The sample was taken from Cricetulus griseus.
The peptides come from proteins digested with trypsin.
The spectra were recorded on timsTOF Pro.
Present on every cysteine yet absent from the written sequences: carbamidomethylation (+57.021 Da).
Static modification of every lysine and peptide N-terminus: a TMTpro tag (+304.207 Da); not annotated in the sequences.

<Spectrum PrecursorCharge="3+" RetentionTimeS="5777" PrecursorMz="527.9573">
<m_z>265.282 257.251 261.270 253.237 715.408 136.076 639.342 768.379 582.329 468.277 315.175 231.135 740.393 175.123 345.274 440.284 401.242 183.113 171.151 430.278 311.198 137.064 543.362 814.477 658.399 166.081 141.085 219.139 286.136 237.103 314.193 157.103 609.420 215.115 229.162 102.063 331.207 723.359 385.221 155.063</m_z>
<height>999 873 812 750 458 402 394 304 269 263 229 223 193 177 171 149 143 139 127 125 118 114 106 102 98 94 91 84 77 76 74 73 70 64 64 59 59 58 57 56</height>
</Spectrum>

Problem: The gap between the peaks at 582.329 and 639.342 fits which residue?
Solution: Observed difference: 57.013. Matching residue: glycine (G). Residue mass: 57.021.

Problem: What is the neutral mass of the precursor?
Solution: First m/z − 1.00728, then × 3: 1580.850 Da.

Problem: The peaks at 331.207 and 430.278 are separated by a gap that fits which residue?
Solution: That is a gap of 99.071, so it matches valine (V) (residue mass 99.068).

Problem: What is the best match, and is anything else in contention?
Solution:
1. YNGEVGDIVVGR (confidence 99%)

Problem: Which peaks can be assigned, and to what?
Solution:
| m/z | ion |
|---|---|
| 136.076 | imm. Y |
| 215.115 | y2-NH3 |
| 331.207 | y3 |
| 430.278 | y4 |
| 440.284 | a1 |
| 468.277 | b1 |
| 543.362 | y5 |
| 582.329 | b2 |
| 639.342 | b3 |
| 715.408 | y7 |
| 740.393 | a4 |
| 768.379 | b4 |
| 814.477 | y8 |

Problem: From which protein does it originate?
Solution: Exosome complex component RRP4 (Exosc2, A0A8C2M4Y0), residues 76 to 87; it is shared, with other genes numbering 1.

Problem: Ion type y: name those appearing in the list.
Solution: y3, y4, y5, y7 and y8.

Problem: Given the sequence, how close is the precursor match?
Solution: Referenced to the computed m/z of 527.9567, the error is +1.1 ppm.